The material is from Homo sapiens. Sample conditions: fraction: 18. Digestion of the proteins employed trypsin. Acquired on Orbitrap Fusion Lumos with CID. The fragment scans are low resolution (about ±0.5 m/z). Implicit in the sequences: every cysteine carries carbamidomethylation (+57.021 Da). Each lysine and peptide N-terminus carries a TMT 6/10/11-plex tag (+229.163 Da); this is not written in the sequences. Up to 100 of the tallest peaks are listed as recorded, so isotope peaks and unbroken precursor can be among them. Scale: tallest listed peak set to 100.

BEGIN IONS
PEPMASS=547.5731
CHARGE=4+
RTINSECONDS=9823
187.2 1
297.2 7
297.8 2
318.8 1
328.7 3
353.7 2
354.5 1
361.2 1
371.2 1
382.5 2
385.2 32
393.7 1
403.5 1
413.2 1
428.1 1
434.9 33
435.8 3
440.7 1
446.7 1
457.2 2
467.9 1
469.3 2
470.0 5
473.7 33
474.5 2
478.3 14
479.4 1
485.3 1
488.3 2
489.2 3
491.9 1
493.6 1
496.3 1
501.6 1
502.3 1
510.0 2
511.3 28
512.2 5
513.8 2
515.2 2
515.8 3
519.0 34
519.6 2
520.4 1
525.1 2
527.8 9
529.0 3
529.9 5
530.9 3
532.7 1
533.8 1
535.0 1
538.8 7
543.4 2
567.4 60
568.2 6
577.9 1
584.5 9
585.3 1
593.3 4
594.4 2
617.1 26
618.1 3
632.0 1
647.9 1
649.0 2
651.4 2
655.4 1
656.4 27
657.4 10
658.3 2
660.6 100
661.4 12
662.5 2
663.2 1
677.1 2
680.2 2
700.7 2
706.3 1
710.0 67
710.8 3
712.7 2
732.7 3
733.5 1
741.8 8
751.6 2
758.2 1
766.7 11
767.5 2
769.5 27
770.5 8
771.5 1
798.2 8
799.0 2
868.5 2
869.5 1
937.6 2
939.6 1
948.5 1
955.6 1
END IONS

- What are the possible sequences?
  LAELLVSVLEQGLPPSHR (0.99)

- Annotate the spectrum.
  * 297.2 = y5++
* 353.7 = y6++
* 385.2 = b5++
* 434.9 = b6++ or y12-H2O+++
* 473.7 = y13+++
* 478.3 = y4-H2O or b7++
* 527.8 = b8++
* 567.4 = y10++
* 584.5 = b9++
* 593.3 = y5
* 594.4 = y5 M+1
* 617.1 = y11++
* 649.0 = b10++
* 656.4 = b4
* 657.4 = b4 M+1
* 660.6 = y12++
* 710.0 = y13++
* 766.7 = y14++
* 769.5 = b5
* 770.5 = b5 M+1
* 798.2 = b13++
* 937.6 = b7-H2O

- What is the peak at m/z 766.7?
  m/z 766.7: y14++, the last 14 residues (LVSVLEQGLPPSHR), charge 2+.

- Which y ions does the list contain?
  y5, y6, y10, y11, y12, y13 and y14.